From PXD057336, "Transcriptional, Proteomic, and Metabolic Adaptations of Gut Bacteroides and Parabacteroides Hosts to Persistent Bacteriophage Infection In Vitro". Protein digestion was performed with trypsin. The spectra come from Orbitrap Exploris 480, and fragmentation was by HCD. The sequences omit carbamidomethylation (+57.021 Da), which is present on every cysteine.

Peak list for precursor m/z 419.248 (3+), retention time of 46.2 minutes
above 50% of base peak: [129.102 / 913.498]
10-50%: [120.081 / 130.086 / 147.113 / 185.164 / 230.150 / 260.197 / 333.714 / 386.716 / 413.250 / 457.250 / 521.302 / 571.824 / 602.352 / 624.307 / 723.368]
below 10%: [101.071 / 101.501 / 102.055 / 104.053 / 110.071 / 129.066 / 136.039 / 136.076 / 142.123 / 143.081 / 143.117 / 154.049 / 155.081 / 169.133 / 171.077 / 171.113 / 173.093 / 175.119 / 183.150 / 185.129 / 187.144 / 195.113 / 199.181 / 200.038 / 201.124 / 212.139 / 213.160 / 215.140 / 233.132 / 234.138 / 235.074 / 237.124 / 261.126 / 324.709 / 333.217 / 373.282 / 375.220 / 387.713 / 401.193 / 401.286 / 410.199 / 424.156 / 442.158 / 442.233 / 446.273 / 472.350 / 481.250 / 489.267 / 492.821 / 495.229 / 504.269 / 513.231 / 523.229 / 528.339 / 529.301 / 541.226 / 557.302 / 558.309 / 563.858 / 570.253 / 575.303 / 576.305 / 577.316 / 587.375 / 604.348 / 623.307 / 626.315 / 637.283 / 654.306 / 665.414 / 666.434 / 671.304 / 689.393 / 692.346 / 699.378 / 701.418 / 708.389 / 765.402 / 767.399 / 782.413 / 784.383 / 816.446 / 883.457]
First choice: ITKPDNDVLIK (almost certain, 99%)
Calculated mass: 1254.7184 Da; Share of listed intensity explained: 43%; Backbone bonds with an ion: 10 of 10; Order not shown by the fragments: none
Ions assigned: 129.102 -> y1-H2O, 913.498 -> y8, 147.113 -> y1, 260.197 -> y2, 457.250 -> y8^2, 130.086 -> y1-NH3, 521.302 -> y9^2, 571.824 -> y10^2, 654.306 -> internal-PDNDVL, 373.282 -> y3, 187.144 -> y3^2, 442.158 -> internal-PDND, 472.350 -> y4, 541.226 -> internal-PDNDV, 701.418 -> y6, 784.383 -> b7, 816.446 -> y7, 883.457 -> b8, 442.233 -> b8^2, 215.140 -> b2, 587.375 -> y5